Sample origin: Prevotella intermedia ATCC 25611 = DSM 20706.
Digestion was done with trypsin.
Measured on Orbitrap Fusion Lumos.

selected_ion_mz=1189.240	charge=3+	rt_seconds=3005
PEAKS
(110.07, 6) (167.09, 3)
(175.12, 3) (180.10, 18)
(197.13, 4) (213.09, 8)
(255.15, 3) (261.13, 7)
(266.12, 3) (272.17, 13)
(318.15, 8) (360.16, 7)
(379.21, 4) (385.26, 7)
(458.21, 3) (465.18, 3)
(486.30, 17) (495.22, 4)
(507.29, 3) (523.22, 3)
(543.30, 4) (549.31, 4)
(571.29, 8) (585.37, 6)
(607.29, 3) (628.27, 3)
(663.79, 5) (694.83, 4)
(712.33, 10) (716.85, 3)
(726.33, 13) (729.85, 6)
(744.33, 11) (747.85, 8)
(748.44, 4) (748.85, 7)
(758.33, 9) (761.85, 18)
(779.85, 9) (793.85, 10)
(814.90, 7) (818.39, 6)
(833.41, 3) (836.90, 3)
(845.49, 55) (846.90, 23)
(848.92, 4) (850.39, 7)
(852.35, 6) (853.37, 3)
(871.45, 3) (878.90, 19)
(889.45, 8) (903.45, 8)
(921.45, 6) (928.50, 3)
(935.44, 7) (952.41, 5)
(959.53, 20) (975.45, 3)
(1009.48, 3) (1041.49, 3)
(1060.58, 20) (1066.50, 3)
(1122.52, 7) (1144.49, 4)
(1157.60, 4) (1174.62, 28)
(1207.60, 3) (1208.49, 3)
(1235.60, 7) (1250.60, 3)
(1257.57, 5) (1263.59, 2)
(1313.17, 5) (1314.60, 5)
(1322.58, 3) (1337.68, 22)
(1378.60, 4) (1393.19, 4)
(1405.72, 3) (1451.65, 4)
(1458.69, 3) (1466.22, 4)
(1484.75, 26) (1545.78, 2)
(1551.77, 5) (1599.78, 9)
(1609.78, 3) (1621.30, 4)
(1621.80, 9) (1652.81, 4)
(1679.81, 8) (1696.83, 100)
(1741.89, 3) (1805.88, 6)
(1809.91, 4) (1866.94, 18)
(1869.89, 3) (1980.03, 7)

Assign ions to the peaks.
immonium H 110.07, y1 175.12, b2-64 197.13, int PD 213.09, y2-17 255.15, b2 261.13, int GHA 266.12, y2 272.17, b3 318.15, int PDF 360.16, int LGHA 379.21, y3 385.26, b5-64 458.21, b4 465.18, y4 486.30, int PDFY 523.22, b6-64 571.29, y5 585.37, y6 748.44, b13^2 758.33, b14^2 793.85, y7 845.49, y14^2 848.92, b15^2 850.39, b16^2 878.90, b17^2 935.44, y8 959.53, b19^2 1041.49, y9 1060.58, b10-64 1144.49, y10-17 1157.60, y10 1174.62, b10 1208.49, b11-64 1257.57, b12-64 1314.60, y11 1337.68, b12 1378.60, b13-64 1451.65, y25^2 1466.22, y12 1484.75, y13 1599.78, y14-17 1679.81, y14 1696.83, b17-64 1805.88, y15 1809.91, y16 1866.94, b17 1869.89, y17 1980.03

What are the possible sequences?
LM[Oxidation]GM[Oxidation]GIFC[Carbamidomethyl]HELGHALGLPDFYNTNPYVTLPR [99%]

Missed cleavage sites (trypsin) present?
There are none.